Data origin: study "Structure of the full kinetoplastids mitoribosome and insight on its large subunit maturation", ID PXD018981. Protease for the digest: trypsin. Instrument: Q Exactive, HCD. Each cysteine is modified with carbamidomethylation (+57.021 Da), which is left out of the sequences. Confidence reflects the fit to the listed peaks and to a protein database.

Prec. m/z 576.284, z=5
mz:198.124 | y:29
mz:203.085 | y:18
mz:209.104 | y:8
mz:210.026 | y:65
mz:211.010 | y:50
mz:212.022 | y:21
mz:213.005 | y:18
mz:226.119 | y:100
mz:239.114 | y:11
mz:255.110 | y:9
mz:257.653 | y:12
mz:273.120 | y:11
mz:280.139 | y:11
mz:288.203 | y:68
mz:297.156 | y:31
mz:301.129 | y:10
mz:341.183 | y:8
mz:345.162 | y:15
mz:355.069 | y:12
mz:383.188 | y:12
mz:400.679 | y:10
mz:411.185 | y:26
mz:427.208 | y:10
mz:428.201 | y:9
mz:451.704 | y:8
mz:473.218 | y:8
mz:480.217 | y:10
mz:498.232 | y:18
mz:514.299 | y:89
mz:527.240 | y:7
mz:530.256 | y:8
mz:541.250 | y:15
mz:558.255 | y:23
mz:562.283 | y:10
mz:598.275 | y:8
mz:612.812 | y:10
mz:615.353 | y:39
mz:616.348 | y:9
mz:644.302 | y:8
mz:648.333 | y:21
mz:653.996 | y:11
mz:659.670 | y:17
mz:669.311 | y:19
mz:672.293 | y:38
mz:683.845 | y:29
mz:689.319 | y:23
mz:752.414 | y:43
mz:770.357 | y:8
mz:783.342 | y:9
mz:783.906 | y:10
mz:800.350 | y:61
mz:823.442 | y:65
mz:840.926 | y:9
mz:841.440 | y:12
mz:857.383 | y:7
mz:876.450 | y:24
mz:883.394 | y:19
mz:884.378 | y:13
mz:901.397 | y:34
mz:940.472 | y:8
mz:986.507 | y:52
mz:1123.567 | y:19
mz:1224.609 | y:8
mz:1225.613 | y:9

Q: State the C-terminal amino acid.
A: R = arginine.

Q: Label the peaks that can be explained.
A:
288.203	y2
514.299	y4
257.653	y4++
615.353	y5
752.414	y6
823.442	y7
986.507	y8
1123.567	y9
562.283	y9++
1224.609	y10
612.812	y10++
648.333	y11++
683.845	y12++
783.906	y14++
840.926	y15++
876.450	y16++
940.472	y17++
659.670	y18+++
203.085	b2
411.185	b4
558.255	b5
672.293	b6
800.350	b7
400.679	b7++
901.397	b8
1225.613	y22-NH3++
883.394	b8-H2O
884.378	b8-NH3
383.188	a4
530.256	a5
644.302	a6
198.124	int PQ-CO
209.104	int AH
226.119	int PQ
239.114	int TH
255.110	int ANS-H2O
273.120	int ANS
280.139	int AAH
297.156	int PQA
301.129	int HY
427.208	int AAHF
473.218	int ATHY
498.232	int PQANS
527.240	int HFNQ

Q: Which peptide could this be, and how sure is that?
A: MAAHFNQTPQANSLAATHYAHTPELR
Posterior probability: 99%

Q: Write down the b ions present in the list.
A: b2, b4, b5, b6, b7 and b8.

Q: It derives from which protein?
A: Uncharacterized protein (LtaPh_0805500, A0A640KEM1, Leishmania tarentolae), residues 45 to 70.

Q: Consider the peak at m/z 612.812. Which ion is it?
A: m/z 612.812: y10++, the last 10 residues (THYAHTPELR), charge 2+.